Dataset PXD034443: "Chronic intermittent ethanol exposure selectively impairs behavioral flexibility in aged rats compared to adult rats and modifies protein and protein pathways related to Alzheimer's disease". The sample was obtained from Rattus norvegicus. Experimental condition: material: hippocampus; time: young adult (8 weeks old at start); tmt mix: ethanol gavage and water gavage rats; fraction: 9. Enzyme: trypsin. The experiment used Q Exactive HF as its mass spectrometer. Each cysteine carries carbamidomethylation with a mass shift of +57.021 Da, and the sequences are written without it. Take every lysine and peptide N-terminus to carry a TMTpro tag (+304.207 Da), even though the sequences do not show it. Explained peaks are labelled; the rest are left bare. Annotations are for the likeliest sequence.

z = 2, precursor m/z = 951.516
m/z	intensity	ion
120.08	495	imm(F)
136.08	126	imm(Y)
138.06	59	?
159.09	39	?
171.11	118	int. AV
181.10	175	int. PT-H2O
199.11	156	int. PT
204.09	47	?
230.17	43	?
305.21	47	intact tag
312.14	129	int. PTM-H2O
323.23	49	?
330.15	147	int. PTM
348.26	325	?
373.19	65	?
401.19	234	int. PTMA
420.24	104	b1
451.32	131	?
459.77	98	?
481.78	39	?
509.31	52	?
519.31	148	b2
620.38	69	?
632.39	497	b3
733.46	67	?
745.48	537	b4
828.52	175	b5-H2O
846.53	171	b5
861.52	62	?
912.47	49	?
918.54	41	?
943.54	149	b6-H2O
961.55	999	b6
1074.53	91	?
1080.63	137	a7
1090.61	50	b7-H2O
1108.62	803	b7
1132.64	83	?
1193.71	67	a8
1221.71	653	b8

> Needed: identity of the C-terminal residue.
Tyrosine, Y.

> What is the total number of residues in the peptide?
14 residues.

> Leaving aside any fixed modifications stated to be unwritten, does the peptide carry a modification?
The answer is no.

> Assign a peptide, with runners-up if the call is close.
DVLLTDFLPTMAVY
Certainty: 99%
Alternative assignments: none

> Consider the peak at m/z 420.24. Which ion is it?
m/z 420.24 is labelled b1, which refers to the first residue (D), charge 1+.

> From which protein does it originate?
Dehydrogenase/reductase SDR family member 7B (Dhrs7b, Q5RJY4), residues 286 to 299.

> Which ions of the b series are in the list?
b1, b2, b3, b4, b5, b6, b7 and b8.